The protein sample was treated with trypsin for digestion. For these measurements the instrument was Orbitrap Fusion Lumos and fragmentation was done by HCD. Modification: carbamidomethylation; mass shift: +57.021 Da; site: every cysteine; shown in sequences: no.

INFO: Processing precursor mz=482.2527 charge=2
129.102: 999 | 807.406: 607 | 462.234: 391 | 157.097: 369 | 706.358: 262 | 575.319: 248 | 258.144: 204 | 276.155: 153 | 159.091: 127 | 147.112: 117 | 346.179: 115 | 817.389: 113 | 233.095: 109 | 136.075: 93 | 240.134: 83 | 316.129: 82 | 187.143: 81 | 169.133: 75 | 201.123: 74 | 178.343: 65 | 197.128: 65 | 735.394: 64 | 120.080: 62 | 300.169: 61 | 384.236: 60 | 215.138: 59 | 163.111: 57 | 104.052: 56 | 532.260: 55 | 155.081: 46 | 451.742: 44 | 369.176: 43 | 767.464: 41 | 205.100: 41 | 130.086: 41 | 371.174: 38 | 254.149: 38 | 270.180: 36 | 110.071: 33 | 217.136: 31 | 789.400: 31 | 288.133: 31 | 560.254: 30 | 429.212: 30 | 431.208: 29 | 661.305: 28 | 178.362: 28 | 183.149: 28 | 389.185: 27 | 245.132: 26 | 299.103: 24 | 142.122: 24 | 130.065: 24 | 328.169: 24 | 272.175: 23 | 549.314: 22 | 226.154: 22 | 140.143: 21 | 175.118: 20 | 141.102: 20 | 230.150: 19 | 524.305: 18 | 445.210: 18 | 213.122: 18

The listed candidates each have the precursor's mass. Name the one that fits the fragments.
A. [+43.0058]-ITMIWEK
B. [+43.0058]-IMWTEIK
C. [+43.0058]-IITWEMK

The answer is A. Matched b and y fragment ions: 10 for A, 5 for B and 5 for C.

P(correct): 85%
Assigned peaks: 104.052 is M immonium, 129.102 is a1, 130.086 is y1-NH3, 147.112 is y1, 157.097 is b1, 159.091 is W immonium, 205.100 is internal TM-CO, 217.136 is internal MI-CO, 230.150 is a2, 233.095 is internal TM, 240.134 is b2-H2O, 245.132 is internal MI, 258.144 is b2, 272.175 is internal IW-CO, 276.155 is y2, 288.133 is internal WE-CO, 300.169 is internal IW, 316.129 is internal WE, 328.169 is internal TMI-H2O, 346.179 is internal TMI, 371.174 is b3-H2O, 389.185 is b3, 429.212 is internal IWE, 431.208 is internal MIW, 445.210 is y3-NH3, 462.234 is y3, 532.260 is internal TMIW, 560.254 is internal MIWE, 575.319 is y4, 706.358 is y5, 789.400 is y6-H2O, 807.406 is y6, 817.389 is b6